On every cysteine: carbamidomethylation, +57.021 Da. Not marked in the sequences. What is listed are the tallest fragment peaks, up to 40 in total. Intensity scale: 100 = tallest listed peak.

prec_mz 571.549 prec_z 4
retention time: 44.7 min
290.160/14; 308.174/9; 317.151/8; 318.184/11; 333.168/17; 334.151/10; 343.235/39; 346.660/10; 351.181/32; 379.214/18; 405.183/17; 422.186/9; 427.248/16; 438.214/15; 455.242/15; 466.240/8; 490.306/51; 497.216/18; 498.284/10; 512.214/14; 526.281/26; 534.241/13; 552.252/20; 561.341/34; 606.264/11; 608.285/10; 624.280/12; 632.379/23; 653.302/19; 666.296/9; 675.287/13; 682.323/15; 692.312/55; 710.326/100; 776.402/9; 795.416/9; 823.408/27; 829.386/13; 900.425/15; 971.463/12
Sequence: NVHSNTGIFGIHASTDAAFVPK
Est. probability: 0.90
Elemental formula: C102H155N29O31
Intensity explained: 65%
Cleavages seen: 10 of 21
Protein's organism: Hordeum vulgare
Order not shown by the fragments: N1-H3, F9-D16, V20-K22
Peaks accounted for:
* 710.326 = b7
* 692.312 = b7-H2O
* 490.306 = y4
* 343.235 = y3
* 561.341 = y5
* 351.181 = b3
* 823.408 = b8
* 632.379 = y6
* 552.252 = b5
* 653.302 = b6
* 333.168 = b3-H2O
* 438.214 = b4
* 455.242 = internal FGIH
* 534.241 = b5-H2O
* 318.184 = internal GIF
* 334.151 = b3-NH3
* 346.660 = b7-H2O²⁺
* 795.416 = a8
* 308.174 = internal GIH

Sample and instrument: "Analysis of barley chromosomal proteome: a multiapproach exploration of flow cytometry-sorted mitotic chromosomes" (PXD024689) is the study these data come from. This one is from Hordeum vulgare. Experimental condition: strain: Morex. The protease used was trypsin. Instrument = maXis.